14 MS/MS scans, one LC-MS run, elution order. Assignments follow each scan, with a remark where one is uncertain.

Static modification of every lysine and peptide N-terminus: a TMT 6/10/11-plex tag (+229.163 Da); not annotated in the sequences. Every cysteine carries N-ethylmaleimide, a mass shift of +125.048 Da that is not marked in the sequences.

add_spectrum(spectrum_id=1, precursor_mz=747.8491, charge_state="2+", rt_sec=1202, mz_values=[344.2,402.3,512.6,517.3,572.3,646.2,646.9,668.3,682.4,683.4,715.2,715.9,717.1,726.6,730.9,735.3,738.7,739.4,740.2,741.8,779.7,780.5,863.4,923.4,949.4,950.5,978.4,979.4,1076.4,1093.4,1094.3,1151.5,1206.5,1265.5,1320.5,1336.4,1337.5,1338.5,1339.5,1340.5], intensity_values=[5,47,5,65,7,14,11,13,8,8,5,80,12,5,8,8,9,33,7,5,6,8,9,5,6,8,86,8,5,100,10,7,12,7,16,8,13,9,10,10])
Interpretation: NCYQDDINR
Assignment confidence: confident, 99%
Also possible: none in contention
Error: +4.3 ppm
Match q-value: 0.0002
Protein's organism: Mus musculus
Fragment assignments: y3 = 402.3, y4 = 517.3, y7 = 923.4, y8 = 1151.5, b1 = 344.2, b2 = 572.3, b3 = 735.3, b4 = 863.4, b5 = 978.4, b6 = 1093.4, b7 = 1206.5, b8 = 1320.5, b6-NH3 = 1076.4, a5 = 950.5, precursor-H2O 2+ = 738.7, b5 M+1 = 979.4, b6 M+1 = 1094.3

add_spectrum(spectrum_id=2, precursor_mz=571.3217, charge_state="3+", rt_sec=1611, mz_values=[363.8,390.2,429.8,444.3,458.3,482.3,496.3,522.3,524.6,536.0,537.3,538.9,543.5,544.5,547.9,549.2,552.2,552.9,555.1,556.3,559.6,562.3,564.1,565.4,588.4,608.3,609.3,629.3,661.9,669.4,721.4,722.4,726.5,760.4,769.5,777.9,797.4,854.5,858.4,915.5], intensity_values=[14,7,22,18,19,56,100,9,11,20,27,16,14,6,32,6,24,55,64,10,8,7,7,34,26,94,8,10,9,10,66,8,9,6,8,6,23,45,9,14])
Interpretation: TLPQGAGHLAFSQR
Assignment confidence: confident, 99%
Also possible: none in contention
Error: +3.8 ppm
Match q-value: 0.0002
Protein's organism: Mus musculus
Fragment assignments: y3 = 390.2, y4 = 537.3, y5 = 608.3, y6 = 721.4, y7 = 858.4, y7 2+ = 429.8, y8 = 915.5, y8 2+ = 458.3, y10 2+ = 522.3, b2 = 444.3, b4 = 669.4, b5 = 726.5, b6 = 797.4, b7 = 854.5, b8 2+ = 496.3, b9 2+ = 552.9, b10 2+ = 588.4, b11 2+ = 661.9, b13-H2O 2+ = 760.4, precursor-H2O 3+ = 565.4, y5 M+1 = 609.3, y6 M+1 = 722.4

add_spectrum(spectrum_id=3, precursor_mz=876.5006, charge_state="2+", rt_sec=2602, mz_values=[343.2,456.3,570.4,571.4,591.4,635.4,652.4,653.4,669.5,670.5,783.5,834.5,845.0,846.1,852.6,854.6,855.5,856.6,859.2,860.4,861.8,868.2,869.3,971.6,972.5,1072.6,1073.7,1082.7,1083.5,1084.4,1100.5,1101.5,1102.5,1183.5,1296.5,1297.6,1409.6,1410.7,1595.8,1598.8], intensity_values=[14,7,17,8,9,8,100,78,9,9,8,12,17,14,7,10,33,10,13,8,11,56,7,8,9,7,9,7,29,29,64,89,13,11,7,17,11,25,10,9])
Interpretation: LLNVNTSEPPPVSR
Assignment confidence: confident, 99%
Also possible: none in contention
Error: +4.9 ppm
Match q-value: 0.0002
Protein's organism: Mus musculus
Fragment assignments: y6 = 652.4, y10 = 1083.5, y12 = 1296.5, y13 = 1409.6, b1 = 343.2, b2 = 456.3, b3 = 570.4, b4 = 669.5, b5 = 783.5, b7 = 971.6, b8 = 1100.5, y6-NH3 = 635.4, b8-H2O = 1082.7, a8 = 1072.6, b3 M+1 = 571.4

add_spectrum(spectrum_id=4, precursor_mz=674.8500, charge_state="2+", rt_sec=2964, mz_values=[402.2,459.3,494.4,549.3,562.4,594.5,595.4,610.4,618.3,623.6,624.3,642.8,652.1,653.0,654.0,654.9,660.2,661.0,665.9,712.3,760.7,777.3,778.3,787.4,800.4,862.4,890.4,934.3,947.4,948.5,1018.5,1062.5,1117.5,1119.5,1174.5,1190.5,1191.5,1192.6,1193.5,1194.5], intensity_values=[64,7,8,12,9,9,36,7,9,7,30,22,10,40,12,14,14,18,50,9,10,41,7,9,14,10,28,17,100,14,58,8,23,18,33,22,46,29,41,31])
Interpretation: GDFCIQVGR
Assignment confidence: confident, 99%
Also possible: none in contention
Error: +3.4 ppm
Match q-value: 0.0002
Fragment assignments: y4 = 459.3, y6 = 800.4, y7 = 947.4, y8 = 1062.5, b2 = 402.2, b3 = 549.3, b4 = 777.3, b5 = 890.4, b6 = 1018.5, b7 = 1117.5, b8 = 1174.5, a5 = 862.4, precursor-H2O 2+ = 665.9, b4 M+1 = 778.3, y7 M+1 = 948.5

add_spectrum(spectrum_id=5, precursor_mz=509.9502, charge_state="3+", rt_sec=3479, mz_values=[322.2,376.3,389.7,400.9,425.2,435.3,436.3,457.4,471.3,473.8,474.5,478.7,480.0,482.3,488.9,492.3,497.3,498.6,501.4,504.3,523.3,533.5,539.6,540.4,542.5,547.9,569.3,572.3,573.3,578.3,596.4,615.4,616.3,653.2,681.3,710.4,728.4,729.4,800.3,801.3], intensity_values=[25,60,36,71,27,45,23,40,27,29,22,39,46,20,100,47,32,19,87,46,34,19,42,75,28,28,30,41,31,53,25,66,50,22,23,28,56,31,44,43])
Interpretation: LQSGICHLFR
Assignment confidence: confident, 99%
Also possible: none in contention
Error: +3.7 ppm
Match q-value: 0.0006
Protein's organism: Mus musculus
Fragment assignments: y2 = 322.2, y3 = 435.3, y4 = 572.3, y5 = 800.3, y5 2+ = 400.9, y6 2+ = 457.4, b2 = 471.3, b4 = 615.4, b5 = 728.4, b6 2+ = 478.7, b5-H2O = 710.4, b5 M+1 = 729.4

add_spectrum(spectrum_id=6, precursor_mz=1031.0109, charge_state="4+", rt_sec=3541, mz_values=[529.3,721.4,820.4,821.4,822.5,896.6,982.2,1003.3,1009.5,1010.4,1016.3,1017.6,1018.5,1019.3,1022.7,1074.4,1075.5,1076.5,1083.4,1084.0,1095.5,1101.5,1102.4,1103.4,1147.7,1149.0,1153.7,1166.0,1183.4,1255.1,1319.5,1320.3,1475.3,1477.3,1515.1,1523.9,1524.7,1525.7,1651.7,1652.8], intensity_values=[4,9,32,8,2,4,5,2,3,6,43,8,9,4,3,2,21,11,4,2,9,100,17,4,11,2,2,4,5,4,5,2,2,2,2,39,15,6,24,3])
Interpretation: SPSYGVPSAPPTLEGSAEEPFPGGGEGPRPGPSSEQLNR
Assignment confidence: fairly confident, 90%
Also possible: none in contention
Error: +4.1 ppm
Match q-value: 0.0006
Protein's organism: Mus musculus
Fragment assignments: y18 2+ = 896.6, y20 2+ = 1018.5, y22 2+ = 1147.7, y23 2+ = 1183.4, y25 2+ = 1255.1, y29 2+ = 1475.3, y30 3+ = 1016.3, y33 3+ = 1101.5, b5 = 721.4, b6 = 820.4, b9 = 1075.5, y20-H2O 2+ = 1009.5, y30 2+ or y14 = 1523.9, y33 2+ or b15-H2O = 1651.7, b6 M+1 = 821.4, b9 M+1 = 1076.5

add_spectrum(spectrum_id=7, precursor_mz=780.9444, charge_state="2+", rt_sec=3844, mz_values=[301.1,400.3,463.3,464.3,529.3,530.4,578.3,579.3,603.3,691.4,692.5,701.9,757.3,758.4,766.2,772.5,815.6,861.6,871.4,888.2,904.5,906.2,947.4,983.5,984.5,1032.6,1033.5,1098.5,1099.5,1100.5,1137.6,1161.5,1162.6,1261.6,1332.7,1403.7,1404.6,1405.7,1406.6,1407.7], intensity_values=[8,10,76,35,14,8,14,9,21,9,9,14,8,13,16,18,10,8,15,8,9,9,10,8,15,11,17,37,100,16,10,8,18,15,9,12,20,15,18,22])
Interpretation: AVECLLDSK
Assignment confidence: confident, 99%
Also possible: none in contention
Error: +6.9 ppm
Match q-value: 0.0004
Protein's organism: Mus musculus
Fragment assignments: y2 = 463.3, y3 = 578.3, y4 = 691.4, y6 = 1032.6, y7 = 1161.5, b1 = 301.1, b2 = 400.3, b3 = 529.3, b4 = 757.3, b6 = 983.5, b7 = 1098.5

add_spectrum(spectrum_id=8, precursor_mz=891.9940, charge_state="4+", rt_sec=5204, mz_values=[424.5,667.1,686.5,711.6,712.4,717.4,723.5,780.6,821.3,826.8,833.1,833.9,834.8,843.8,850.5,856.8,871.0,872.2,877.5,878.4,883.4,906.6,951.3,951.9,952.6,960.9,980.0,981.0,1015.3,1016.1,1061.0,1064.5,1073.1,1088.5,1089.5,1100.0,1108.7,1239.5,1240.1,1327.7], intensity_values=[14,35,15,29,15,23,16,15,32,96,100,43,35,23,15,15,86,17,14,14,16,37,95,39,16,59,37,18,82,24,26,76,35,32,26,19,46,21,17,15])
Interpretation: NHPAVVMWSVANEPSSALKPAAYYFK
Assignment confidence: fairly confident, 90%
Also possible: none in contention
Error: +7.3 ppm
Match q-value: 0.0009
Protein's organism: Mus musculus
Fragment assignments: y3 = 686.5, y7 = 1088.5, y8 2+ = 723.5, y13 2+ = 951.3, b6 2+ = 424.5, b11 2+ = 711.6, b13 2+ = 833.1, b18 2+ = 1061.0, b19 2+ = 1239.5, b19 3+ = 826.8, b23 3+ = 960.9, y14 2+ or b24 3+ = 1015.3, y7 M+1 = 1089.5

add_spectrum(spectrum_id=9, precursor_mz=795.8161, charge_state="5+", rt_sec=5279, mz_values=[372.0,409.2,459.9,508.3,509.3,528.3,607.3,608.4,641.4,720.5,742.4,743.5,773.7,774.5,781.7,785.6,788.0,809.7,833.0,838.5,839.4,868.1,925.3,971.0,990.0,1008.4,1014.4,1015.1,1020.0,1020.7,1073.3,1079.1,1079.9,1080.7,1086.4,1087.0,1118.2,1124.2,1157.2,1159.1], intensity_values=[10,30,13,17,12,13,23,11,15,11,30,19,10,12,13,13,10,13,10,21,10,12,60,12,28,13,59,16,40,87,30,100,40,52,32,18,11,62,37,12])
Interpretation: GLQLTPGIGGMQQHFFDDEDRTVPSTPTLVVPHR
Assignment confidence: fairly confident, 90%
Also possible: none in contention
Error: +3.3 ppm
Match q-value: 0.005
Protein's organism: Mus musculus
Fragment assignments: y3 = 409.2, y4 = 508.3, y5 = 607.3, y6 = 720.5, y8 2+ = 459.9, b3 = 528.3, b4 = 641.4, b5 = 742.4, b18 2+ = 1086.4, b26 3+ or b17-H2O 2+ = 1020.0, y5 M+1 = 608.4

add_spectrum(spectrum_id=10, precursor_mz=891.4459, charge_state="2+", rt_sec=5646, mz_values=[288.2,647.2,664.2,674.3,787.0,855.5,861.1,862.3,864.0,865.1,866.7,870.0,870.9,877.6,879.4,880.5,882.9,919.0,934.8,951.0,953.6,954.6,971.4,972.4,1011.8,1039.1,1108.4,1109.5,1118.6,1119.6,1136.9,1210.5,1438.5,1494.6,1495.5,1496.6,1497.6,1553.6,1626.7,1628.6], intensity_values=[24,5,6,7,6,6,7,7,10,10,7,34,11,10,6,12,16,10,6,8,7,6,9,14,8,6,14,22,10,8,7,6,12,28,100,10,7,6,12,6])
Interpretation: DCTPTVFNFDIR
Assignment confidence: fairly confident, 90%
Also possible: none in contention
Error: +6.5 ppm
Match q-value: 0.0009
Protein's organism: Mus musculus
Fragment assignments: y2 = 288.2, y5 = 664.2, y9 = 1108.4, b3 = 674.3, b6 = 971.4, b7 = 1118.6, b10 = 1494.6, y5-NH3 = 647.2, b5-NH3 = 855.5, b6-H2O = 953.6, b7 M+1 = 1119.6

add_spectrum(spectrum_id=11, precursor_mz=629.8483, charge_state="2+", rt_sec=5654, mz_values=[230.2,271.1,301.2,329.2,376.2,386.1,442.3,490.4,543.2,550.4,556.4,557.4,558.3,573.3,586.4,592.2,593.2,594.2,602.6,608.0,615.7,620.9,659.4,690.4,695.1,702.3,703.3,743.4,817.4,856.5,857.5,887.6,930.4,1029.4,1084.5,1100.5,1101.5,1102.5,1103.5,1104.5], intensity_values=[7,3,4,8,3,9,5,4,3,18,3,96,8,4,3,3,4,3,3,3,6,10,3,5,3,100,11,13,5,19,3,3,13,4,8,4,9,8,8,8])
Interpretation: VLDWICR
Assignment confidence: confident, 99%
Also possible: none in contention
Error: +6.2 ppm
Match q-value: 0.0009
Protein's organism: Mus musculus
Fragment assignments: y4 = 702.3, y5 = 817.4, y6 = 930.4, b1 = 329.2, b2 = 442.3, b3 = 557.4, b4 = 743.4, b5 = 856.5, b6 = 1084.5, y2-NH3 = 386.1, a1 = 301.2, precursor-H2O 2+ = 620.9, b3 M+1 = 558.3, y4 M+1 = 703.3, b5 M+1 = 857.5

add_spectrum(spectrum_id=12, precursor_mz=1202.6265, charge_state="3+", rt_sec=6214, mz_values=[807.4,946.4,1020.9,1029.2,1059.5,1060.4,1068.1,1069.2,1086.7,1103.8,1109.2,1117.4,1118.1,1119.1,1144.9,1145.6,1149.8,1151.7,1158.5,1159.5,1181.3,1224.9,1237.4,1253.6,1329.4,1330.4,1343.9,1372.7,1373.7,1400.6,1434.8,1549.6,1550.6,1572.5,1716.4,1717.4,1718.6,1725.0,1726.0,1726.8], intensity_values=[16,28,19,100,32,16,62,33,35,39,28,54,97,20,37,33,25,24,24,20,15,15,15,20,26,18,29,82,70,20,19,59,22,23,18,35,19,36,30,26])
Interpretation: GSNTCELVFEDCKVPAANVLSQESK
Assignment confidence: fairly confident, 90%
Also possible: none in contention
Error: +6.0 ppm
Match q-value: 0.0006
Protein's organism: Mus musculus
Fragment assignments: y5 = 807.4, y11 = 1372.7, y14 2+ = 1029.2, y15 2+ = 1086.7, y17 2+ = 1224.9, b6 = 946.4, b7 = 1059.5, b8 = 1158.5, b11 = 1549.6, b13 2+ = 1068.1, b14 2+ = 1117.4, b17 2+ = 1237.4, b19 2+ = 1343.9, b20 2+ = 1400.6, b23 2+ = 1572.5, b21-H2O 2+ or b10 = 1434.8, b7 M+1 = 1060.4, b8 M+1 = 1159.5, y11 M+1 = 1373.7, b11 M+1 = 1550.6

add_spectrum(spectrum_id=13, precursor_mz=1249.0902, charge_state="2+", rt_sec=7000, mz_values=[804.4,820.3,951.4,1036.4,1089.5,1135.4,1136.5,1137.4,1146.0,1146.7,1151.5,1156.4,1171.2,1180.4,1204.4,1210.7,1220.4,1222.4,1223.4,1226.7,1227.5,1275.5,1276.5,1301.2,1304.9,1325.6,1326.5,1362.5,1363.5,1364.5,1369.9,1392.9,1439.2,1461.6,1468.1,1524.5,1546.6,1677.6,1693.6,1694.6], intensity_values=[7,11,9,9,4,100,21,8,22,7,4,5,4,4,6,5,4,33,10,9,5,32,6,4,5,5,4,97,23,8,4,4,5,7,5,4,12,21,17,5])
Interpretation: STGCDFAVSPNLMPM[+15.9949]QQIST
Assignment confidence: tentative, 50%
Also possible: STGCDFAVSPNLM[+15.9949]PMQQIST, tentative, 40%
Protein's organism: Mus musculus
Fragment assignments (first sequence): y7 = 820.3, y8 = 951.4, y11 = 1275.5, y12 = 1362.5, y13 = 1461.6, b7 = 1036.4, b8 = 1135.4, b9 = 1222.4, b12 = 1546.6, b13 = 1677.6, b9-H2O = 1204.4, b8 M+1 = 1136.5, b9 M+1 = 1223.4, y11 M+1 = 1276.5, y12 M+1 = 1363.5

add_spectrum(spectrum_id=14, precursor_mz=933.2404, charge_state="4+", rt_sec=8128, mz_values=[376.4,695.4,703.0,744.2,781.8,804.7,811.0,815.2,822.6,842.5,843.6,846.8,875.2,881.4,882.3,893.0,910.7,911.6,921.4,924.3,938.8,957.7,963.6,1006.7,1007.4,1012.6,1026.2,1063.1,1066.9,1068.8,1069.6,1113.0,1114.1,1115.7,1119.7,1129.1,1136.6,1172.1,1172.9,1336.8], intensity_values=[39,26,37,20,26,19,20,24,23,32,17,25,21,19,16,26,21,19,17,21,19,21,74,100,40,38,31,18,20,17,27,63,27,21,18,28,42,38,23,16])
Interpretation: KLELADYLCEDPQQLSLEDTFSTMK
Assignment confidence: fairly confident, 90%
Also possible: none in contention
Error: +5.0 ppm
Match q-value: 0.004
Protein's organism: Mus musculus
Fragment assignments: y1 = 376.4, y4 = 695.4, y5 = 842.5, y12 2+ = 815.2, b8 2+ = 703.0, b14 2+ = 1115.7, b15 2+ = 1172.1, b18 2+ = 1336.8, y5 M+1 = 843.6

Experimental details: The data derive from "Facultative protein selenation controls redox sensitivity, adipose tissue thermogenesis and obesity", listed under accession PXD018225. Organism of origin: Mus musculus. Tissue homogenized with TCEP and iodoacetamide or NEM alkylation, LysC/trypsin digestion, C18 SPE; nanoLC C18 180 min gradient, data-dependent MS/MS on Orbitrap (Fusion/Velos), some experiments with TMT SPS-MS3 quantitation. Digestion of the proteins employed trypsin. The instrument in this experiment was LTQ Orbitrap Velos; ions were fragmented by CID. The fragment scans are low resolution (about ±0.5 m/z).